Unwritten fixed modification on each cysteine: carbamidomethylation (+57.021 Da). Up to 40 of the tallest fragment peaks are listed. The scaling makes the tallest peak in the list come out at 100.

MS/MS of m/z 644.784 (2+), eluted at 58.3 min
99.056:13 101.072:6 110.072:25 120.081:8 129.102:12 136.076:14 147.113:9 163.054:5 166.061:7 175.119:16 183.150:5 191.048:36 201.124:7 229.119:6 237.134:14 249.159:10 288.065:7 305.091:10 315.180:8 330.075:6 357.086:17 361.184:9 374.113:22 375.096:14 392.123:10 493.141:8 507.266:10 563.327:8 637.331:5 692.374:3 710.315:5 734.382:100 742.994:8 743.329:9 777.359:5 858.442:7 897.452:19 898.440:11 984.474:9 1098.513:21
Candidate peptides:
- (+43.01)-M(+15.99)NSYPYLADR (0.99)
Share of listed intensity explained: 56% | From protein: RNA-binding protein 7 (RBM7, Q9Y580) | Protein's organism: Homo sapiens
Interpreted peaks: 734.382 [y6], 191.048 [b1], 374.113 [b3-H2O], 1098.513 [y9], 897.452 [y7], 175.119 [y1], 136.076 [Imm-Y], 375.096 [b3-NH3], 392.123 [b3], 305.091 [b2], 984.474 [y8], 361.184 [y3], 288.065 [b2-NH3], 163.054 [a1], 637.331 [y5]

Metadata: Organism: Homo sapiens. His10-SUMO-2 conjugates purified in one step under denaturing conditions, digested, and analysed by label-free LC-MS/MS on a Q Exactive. Experimental condition: strain: U2OS; extract: His10-SUMO-2 conjugate purification (denaturing). The proteins underwent trypsin digestion. Fragmentation = HCD.